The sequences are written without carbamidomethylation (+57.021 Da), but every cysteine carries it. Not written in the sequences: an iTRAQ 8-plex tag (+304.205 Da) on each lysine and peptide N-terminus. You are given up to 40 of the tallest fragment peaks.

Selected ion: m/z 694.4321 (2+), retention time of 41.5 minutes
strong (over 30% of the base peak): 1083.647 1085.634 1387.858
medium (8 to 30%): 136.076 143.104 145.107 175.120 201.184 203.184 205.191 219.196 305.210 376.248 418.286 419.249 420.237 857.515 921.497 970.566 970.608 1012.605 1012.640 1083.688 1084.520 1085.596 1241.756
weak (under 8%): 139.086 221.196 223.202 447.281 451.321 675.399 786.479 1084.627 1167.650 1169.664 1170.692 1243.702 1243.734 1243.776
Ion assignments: y1+ +R at 175.12, y10+ at 1012.61, b1+ +A at 376.25, b2+ +A at 447.28, b4+ +VE at 675.40, parent+ at 1387.86, cleaved tag at 305.21
ID: AAVELALLGAR (probable, 90%)
Mods: only the fixed ones
Chemical formula: C55[13C]7H110N17[15N]O17
Monoisotopic mass: 1386.8502 Da
Matched intensity: 30%
Backbone bonds with an ion: 4 of 10
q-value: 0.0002
Source protein: Molecule interacting with CasL protein 1 (MICAL1, A0ABI7VWA0)
Protein's organism: Felis catus
Stretches of unproven order: V3-E4, L5-A10

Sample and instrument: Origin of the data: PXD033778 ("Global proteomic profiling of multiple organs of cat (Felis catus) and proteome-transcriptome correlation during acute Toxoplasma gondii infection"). Biological source: Felis catus. Conditions of this sample: time: 7 days post-infection. Proteins were subjected to digestion with trypsin. Note that the instrument was TripleTOF 5600.